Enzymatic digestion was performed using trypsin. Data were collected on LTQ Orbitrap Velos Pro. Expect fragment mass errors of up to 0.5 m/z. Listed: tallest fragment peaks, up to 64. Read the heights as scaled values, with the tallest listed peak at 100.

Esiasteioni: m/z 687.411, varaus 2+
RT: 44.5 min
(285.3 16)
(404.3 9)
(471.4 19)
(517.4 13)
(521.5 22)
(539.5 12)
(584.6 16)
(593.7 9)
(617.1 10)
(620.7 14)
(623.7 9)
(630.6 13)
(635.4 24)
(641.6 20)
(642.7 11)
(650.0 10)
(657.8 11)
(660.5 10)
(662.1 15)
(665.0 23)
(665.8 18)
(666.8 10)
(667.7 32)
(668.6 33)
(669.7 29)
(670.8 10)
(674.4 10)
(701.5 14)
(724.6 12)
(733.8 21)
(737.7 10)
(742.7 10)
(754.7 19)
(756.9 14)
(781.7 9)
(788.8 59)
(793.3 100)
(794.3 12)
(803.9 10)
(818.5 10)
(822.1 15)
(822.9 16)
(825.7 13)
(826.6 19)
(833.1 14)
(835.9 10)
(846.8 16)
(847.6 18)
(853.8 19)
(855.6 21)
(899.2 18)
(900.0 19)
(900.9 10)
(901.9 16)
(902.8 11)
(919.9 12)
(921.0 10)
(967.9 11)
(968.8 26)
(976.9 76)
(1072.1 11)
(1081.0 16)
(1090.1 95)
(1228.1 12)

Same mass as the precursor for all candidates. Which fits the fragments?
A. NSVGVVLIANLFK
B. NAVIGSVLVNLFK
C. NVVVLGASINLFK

Best fit: B
The number of matched b and y ions is 8 for A, 14 for B and 6 for C.

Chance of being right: 0.99
Peak annotations: y10 = 1090.1, y9 = 976.9, y4 = 521.5, y6 = 733.8, b7 = 641.6, b8 = 754.7, b9 = 853.8, b3 = 285.3, b11 = 1081.0, y5 = 620.7, y12^2+ = 630.6, b12 = 1228.1, y8 = 919.9, b10 = 967.9, b7 iso1 = 642.7, b8-NH3 = 737.7